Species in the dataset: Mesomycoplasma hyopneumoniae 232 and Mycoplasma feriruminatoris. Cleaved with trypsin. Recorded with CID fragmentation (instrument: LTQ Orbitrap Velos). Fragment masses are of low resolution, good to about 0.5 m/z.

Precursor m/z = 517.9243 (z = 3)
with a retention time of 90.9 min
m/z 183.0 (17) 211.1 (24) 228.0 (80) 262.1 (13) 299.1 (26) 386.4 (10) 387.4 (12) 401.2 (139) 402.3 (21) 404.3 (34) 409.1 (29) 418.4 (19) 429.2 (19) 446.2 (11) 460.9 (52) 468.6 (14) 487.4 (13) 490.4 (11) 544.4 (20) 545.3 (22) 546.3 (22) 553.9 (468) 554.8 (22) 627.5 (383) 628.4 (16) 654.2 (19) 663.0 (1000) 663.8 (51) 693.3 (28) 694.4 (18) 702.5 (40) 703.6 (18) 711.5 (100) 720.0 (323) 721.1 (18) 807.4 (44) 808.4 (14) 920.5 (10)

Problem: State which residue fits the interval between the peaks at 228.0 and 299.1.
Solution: Delta = 71.1; match: alanine (A) (residue mass 71.0).

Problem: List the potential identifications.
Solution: LNAFDALNFHFDK
Estimated probability: 99%

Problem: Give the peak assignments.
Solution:
y3+: 409.1
y4+: 546.3
y5+: 693.3
y6+: 807.4
y6++: 404.3
y7++: 460.9
y9++: 553.9
y10++: 627.5
y11++: 663.0
y12++: 720.0
b2+: 228.0
b3+: 299.1
y12-NH3++: 711.5
b2-NH3+: 211.1
y6+ isotope: 808.4

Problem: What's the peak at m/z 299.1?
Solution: The peak at m/z 299.1 is the ion b3+, which here means the first 3 residues (LNA), charge 1+.